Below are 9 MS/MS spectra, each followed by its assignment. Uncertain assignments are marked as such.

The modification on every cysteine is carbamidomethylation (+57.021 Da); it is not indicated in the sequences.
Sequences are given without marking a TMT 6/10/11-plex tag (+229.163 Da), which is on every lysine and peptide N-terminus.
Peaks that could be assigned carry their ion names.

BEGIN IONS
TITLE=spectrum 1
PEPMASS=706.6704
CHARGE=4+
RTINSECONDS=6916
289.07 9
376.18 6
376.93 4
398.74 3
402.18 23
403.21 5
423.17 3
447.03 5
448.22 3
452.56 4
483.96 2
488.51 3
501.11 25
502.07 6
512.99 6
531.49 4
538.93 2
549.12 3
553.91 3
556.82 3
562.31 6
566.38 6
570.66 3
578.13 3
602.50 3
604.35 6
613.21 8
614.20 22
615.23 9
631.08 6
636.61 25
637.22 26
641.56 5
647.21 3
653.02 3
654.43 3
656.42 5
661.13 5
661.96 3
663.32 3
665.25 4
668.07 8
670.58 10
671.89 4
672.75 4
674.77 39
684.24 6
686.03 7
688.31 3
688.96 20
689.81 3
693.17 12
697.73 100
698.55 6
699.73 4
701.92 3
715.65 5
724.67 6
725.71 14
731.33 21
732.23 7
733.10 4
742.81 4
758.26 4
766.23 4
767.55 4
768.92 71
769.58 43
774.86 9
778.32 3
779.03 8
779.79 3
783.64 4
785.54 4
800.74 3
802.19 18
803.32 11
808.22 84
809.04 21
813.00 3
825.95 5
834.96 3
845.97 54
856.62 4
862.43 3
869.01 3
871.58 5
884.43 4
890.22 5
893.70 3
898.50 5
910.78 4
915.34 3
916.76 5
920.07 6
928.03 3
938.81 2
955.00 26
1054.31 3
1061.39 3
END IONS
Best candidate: unassigned

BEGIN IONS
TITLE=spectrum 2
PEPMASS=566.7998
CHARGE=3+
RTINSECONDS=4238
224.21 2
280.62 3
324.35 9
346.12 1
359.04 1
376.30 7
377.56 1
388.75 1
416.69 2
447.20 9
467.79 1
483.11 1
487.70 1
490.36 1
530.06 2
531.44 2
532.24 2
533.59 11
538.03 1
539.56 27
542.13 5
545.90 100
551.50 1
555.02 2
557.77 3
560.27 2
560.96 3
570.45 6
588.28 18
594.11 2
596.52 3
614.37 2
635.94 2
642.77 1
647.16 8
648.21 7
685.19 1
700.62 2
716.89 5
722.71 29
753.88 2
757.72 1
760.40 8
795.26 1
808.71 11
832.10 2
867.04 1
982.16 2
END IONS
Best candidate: unidentified

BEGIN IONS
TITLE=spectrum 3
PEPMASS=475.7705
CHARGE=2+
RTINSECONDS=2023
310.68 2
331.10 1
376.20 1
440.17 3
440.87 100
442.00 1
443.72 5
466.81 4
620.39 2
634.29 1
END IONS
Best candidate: not identified

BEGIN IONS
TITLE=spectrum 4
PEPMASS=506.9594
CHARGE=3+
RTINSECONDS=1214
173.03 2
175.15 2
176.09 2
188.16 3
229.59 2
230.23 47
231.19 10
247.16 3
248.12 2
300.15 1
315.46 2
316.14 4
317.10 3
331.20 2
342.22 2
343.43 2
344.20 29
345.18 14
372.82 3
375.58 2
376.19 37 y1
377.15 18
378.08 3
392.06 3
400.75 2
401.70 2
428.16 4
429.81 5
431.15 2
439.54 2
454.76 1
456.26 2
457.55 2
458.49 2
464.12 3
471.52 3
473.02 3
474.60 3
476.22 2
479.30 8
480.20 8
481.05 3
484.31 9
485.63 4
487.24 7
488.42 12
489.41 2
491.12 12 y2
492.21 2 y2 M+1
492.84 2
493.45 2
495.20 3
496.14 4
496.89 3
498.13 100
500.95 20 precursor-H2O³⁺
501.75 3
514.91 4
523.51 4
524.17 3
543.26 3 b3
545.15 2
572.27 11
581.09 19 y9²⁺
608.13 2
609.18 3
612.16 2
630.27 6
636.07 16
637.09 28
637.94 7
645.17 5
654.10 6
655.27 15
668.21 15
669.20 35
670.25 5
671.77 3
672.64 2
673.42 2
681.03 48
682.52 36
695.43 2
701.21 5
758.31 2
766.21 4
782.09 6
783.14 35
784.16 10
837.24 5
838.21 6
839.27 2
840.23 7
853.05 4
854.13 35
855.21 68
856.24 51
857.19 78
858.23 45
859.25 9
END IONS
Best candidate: EALSAGNRDK [65%]; alternatively none of these [35%]

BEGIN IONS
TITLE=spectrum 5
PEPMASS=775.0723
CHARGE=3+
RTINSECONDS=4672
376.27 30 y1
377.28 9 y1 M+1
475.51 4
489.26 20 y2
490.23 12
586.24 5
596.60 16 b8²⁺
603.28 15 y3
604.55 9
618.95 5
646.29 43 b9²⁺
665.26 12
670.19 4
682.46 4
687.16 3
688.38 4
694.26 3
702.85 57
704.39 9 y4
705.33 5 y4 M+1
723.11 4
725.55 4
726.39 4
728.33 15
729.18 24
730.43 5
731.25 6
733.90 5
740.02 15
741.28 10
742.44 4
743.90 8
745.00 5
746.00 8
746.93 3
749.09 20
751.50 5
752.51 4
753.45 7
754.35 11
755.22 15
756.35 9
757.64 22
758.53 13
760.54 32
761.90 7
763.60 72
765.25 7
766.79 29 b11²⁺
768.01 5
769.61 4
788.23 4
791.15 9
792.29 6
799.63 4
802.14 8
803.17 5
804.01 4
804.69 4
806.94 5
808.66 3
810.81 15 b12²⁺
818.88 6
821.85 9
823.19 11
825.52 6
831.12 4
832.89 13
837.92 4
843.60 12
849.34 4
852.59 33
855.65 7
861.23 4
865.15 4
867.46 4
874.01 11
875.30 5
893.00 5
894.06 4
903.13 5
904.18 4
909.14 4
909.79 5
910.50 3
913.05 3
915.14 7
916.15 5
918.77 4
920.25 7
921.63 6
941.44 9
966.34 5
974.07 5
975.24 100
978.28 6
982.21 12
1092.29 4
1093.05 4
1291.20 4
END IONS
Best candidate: NECMQGLEVIESTNLK [70%]; alternatively none of these [30%]

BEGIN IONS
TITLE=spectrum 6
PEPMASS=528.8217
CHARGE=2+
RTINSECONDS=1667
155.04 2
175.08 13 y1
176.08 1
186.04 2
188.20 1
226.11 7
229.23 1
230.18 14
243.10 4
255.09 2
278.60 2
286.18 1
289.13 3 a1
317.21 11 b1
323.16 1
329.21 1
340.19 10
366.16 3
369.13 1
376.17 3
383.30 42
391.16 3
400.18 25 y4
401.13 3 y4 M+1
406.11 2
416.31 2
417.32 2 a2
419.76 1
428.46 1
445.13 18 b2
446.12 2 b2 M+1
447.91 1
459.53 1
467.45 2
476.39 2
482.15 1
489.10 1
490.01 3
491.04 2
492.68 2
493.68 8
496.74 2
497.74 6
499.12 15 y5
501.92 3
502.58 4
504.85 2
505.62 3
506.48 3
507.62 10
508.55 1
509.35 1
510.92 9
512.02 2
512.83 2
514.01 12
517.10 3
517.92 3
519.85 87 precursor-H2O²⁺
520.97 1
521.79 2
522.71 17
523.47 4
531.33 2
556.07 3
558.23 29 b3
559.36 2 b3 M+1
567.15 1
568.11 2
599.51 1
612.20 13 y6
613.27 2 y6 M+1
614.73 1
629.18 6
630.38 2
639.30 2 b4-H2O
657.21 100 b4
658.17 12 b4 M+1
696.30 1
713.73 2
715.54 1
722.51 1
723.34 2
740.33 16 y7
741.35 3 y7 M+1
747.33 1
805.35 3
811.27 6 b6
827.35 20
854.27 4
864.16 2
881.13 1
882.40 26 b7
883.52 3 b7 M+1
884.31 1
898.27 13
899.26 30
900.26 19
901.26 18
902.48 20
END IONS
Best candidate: SQIVPGAR [85%]; alternatively none of these [15%]
Chemical formula: C43[13C]4H82N13[15N]O13 | Calculated monoisotopic mass: 1055.6290 Da | Share of listed intensity explained: 51%

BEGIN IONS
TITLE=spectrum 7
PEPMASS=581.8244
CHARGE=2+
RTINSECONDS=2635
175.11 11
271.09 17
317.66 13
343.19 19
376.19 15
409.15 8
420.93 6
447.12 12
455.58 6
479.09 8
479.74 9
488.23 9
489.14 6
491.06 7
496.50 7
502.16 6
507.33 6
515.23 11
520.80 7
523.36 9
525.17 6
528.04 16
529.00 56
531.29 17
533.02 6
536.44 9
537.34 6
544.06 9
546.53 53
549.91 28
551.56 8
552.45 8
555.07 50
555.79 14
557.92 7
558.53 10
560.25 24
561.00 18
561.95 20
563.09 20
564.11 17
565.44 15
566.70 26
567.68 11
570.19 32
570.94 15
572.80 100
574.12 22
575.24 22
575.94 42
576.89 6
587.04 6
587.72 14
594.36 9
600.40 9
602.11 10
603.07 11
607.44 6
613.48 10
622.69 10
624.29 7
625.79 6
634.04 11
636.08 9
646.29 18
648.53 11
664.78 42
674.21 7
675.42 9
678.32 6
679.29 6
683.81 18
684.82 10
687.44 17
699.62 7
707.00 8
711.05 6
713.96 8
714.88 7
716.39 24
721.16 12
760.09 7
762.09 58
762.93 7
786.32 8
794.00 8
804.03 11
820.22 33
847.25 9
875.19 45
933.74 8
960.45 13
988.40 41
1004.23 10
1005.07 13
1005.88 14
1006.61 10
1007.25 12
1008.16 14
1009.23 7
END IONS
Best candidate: unidentified

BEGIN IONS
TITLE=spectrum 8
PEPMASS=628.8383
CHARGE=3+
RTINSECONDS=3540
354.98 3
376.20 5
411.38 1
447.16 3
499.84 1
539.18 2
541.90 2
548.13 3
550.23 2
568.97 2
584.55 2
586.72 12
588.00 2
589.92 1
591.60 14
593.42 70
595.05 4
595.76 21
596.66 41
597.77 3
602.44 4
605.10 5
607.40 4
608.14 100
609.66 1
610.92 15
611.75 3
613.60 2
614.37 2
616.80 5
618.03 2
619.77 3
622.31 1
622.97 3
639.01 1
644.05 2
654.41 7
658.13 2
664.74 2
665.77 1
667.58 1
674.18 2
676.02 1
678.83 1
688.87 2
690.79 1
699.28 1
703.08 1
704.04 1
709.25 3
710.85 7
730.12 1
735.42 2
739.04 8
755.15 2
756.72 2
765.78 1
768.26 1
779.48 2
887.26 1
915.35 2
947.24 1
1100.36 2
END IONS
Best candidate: no reliable match

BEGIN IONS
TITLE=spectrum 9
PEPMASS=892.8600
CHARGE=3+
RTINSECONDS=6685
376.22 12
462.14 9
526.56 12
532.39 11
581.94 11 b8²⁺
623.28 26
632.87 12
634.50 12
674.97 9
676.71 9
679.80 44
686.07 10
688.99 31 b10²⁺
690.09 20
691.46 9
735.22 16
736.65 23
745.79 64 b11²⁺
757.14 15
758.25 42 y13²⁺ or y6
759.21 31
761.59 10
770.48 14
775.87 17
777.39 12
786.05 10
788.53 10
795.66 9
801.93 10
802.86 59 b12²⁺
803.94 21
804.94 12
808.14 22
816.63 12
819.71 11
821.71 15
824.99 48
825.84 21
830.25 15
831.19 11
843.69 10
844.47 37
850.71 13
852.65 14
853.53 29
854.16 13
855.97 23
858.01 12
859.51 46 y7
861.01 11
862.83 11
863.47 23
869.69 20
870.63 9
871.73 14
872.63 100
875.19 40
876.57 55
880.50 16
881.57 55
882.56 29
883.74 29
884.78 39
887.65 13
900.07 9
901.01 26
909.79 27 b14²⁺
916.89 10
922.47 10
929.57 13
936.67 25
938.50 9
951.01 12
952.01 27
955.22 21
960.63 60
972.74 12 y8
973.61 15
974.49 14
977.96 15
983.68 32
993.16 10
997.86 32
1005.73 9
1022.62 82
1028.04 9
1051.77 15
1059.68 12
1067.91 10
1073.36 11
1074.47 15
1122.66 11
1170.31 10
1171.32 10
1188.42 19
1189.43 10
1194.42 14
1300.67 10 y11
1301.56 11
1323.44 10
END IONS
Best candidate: TNLPEHLQTLLNTLTPLLLFR [25%]; alternatively none of these [75%]

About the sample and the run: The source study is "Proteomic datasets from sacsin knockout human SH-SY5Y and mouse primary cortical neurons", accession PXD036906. Origin (species): Mus musculus. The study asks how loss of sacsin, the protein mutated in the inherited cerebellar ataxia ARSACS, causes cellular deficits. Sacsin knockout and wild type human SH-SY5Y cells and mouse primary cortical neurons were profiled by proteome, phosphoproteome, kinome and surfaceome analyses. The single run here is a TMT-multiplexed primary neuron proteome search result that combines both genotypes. The digest was prepared with trypsin. Fragmentation = CID. Fragments were measured at unit resolution, so match them within 0.5 m/z.